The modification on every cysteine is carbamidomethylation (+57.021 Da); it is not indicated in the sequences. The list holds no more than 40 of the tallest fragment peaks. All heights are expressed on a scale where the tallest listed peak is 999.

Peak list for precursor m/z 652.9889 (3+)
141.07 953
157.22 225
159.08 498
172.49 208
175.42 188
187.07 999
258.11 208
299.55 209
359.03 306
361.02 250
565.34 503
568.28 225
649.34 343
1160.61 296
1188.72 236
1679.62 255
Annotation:
159.08: a2
187.07: b2
258.11: b3
565.34: y5
649.34: y12^2
1160.61: y11
First choice: ADATTEAHGQGPQQPHLAK [probable]
Modified residues: none
Chemical formula: C82H129N27O29
Theoretical neutral mass: 1955.9450 Da
Share of listed intensity explained: 48%
Bonds covered: 5 of 18
Protein: Uncharacterized protein (PTTT1_LOCUS32490, A0A8J9TR48)
Position in protein: 3-21
Species: Phaeodactylum tricornutum
Observed mass: 1955.945 Da
Stretches of unproven order: A1-D2, T4-A7, G9-Q14, P15-K19

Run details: The sample was taken from Phaeodactylum tricornutum. Conditions of this sample: material: cells. The peptides result from digestion with trypsin. What were the spectra measured on? Q Exactive Plus.